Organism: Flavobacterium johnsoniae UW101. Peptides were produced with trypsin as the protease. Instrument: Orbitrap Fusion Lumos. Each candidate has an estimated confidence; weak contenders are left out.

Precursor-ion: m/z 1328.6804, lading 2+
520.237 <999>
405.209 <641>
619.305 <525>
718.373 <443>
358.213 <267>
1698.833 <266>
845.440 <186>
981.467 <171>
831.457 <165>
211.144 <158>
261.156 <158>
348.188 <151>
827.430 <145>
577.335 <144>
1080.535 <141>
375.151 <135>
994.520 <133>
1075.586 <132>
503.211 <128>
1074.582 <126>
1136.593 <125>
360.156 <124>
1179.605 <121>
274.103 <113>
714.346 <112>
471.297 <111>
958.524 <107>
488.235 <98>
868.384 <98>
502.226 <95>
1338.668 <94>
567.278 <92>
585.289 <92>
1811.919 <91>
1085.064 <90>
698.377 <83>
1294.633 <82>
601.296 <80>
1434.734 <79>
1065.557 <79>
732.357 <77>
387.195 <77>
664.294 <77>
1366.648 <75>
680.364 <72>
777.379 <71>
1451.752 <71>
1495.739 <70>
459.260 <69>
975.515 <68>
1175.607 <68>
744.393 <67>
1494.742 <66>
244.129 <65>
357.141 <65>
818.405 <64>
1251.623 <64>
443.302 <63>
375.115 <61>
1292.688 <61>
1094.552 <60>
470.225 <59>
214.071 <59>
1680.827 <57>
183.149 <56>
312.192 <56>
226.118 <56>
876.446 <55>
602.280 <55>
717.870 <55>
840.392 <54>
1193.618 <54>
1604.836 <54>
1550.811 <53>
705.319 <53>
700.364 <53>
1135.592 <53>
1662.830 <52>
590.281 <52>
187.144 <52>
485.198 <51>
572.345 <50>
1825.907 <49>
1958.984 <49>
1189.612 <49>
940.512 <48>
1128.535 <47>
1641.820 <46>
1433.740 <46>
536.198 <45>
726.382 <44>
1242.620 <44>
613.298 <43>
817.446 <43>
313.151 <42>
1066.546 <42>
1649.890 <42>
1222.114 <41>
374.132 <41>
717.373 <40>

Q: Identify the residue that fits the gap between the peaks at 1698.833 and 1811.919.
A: The difference is 113.086, which corresponds to leucine or isoleucine (L/I), residue mass 113.084.

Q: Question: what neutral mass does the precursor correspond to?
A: It comes to 2655.346 Da, via (m/z − 1.00728) × 2.

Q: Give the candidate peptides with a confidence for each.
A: ITGDTPLFIGFKDDAAYIVVN[Deamidated]GSNK, probability 0.99

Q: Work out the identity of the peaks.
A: 183.149 = int(PL-CO); 187.144 = a_2; 211.144 = int(PL); 244.129 = y_2-NH3; 261.156 = y_2; 274.103 = int(TGD); 312.192 = int(TPL); 348.188 = y_3; 358.213 = int(PLF); 374.132 = int(N[Deamidated]GSN); 375.151 = int(TGDT); 387.195 = y_4-H2O; 405.209 = y_4; 459.260 = int(TPLF); 470.225 = b_5-H2O; 471.297 = int(PLFI); 488.235 = b_5; 502.226 = y_5-H2O; 503.211 = y_5-NH3; 520.237 = y_5; 567.278 = b_6-H2O; 585.289 = b_6; 601.296 = y_6-H2O; 602.280 = y_6-NH3; 619.305 = y_6; 680.364 = b_7-H2O; 698.377 = b_7; 700.364 = y_7-H2O; 718.373 = y_7; 817.446 = a_8; 827.430 = b_8-H2O; 831.457 = y_8; 845.440 = b_8; 940.512 = b_9-H2O; 958.524 = b_9; 994.520 = y_9; 1065.557 = y_10; 1085.064 = y_20++; 1135.592 = y_21++; 1136.593 = y_11; 1251.623 = y_12; 1366.648 = y_13; 1494.742 = y_14; 1495.739 = y_14 13C; 1641.820 = y_15; 1662.830 = b_16; 1680.827 = y_16-H2O; 1698.833 = y_16; 1811.919 = y_17; 1825.907 = b_17; 1958.984 = y_18

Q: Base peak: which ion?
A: m/z 520.237 = y_5; the last 5 residues (NGSNK), charge 1+.